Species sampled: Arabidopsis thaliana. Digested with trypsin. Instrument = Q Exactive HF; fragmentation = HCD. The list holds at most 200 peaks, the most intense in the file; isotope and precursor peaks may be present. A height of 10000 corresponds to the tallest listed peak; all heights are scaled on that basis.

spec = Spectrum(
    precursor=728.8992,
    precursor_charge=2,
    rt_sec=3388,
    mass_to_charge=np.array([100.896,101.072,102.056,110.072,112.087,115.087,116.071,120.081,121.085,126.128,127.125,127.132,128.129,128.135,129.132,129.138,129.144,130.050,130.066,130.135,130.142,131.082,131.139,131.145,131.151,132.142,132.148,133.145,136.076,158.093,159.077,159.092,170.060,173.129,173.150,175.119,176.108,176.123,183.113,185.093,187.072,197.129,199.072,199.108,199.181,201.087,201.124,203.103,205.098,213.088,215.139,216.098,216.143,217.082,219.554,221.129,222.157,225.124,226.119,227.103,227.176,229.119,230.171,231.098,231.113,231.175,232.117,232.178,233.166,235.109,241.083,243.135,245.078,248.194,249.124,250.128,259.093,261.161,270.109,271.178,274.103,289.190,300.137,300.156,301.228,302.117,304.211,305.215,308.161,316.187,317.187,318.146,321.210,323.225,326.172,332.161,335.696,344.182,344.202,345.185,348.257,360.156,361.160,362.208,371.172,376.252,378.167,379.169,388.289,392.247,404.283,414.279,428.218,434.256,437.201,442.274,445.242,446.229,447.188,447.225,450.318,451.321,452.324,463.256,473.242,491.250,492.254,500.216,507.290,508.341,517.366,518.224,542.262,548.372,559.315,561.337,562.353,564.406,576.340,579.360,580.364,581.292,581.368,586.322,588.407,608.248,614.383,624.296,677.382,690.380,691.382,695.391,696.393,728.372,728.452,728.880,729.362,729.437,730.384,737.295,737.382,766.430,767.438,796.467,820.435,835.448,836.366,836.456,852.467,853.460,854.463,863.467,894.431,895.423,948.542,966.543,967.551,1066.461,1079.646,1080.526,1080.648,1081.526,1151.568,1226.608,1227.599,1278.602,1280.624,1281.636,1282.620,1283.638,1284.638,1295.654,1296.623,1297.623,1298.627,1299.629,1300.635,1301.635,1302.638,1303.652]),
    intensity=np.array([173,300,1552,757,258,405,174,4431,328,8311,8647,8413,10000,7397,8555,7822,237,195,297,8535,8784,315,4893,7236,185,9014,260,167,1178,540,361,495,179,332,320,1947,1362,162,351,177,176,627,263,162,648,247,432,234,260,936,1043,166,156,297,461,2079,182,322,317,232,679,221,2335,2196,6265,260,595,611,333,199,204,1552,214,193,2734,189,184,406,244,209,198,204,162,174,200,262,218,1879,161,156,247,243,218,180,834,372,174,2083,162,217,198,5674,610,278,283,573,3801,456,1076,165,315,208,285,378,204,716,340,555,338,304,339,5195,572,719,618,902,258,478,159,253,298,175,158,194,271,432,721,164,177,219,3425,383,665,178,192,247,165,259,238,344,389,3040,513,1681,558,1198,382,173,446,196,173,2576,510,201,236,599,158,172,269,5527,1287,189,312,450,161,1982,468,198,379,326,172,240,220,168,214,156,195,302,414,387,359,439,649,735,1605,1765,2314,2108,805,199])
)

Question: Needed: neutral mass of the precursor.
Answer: Neutral mass: 1455.784 Da; formula: (m/z − 1.00728) × 2.

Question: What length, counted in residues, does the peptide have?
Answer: It has 10 residues.

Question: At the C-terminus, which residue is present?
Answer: Lysine, written K.

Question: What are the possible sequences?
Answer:
1) FTELLSADEK(tmtpro), probability 0.99

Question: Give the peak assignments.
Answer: y(1) 451.321; y(2) 580.364; y(3) 695.391; y(4) 766.430; y(5) 853.460; y(6) 966.543; b(2) 249.124; b(3) 378.167; b(4) 491.250; y(2)-18 562.353; y(3)-18 677.382; y(5)-18 835.448; y(6)-18 948.542; b(2)-18 231.113; b(3)-18 360.156; b(4)-18 473.242; b(5)-18 586.322; a(2) 221.129; a(4) 463.256; int. SA-28 131.082; int. SA 159.077; int. LS-28 173.129; int. LS-18 183.113; int. AD 187.072; int. LL-28 199.181; int. LS 201.124; int. TE-28 203.103; int. TE-18 213.088; int. EL-28 215.139; int. DE-28 217.082; int. EL-18 225.124; int. LL 227.176; int. TE 231.098; int. EL 243.135; int. DE 245.078; int. SAD 274.103; int. TEL-18 326.172; int. TEL 344.182; E immonium 102.056; F immonium 120.081; intact tag 305.215; reporter ion 126.128; reporter ion 127.125; reporter ion 127.132; reporter ion 128.129; reporter ion 128.135; reporter ion 129.132; reporter ion 129.138; reporter ion 129.144; reporter ion 130.135; reporter ion 130.142; reporter ion 131.139; reporter ion 131.145; reporter ion 131.151; reporter ion 132.142; reporter ion 132.148; reporter ion 133.145; F immonium M+1 121.085; int. EL-28 M+1 216.143; b(2)-18 M+1 232.117; b(2) M+1 250.128; int. TEL M+1 345.185; b(3)-18 M+1 361.160; b(3) M+1 379.169; y(1) M+1 452.324; b(4) M+1 492.254; y(2) M+1 581.368; y(3) M+1 696.393; y(4) M+1 767.438; y(5)-18 M+1 836.456; y(5) M+1 854.463; y(6) M+1 967.551

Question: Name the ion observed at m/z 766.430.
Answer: The signal at m/z 766.430 corresponds to y(4), namely the last 4 residues (ADEK), charge 1+.

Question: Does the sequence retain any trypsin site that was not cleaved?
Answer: Missed sites: 0.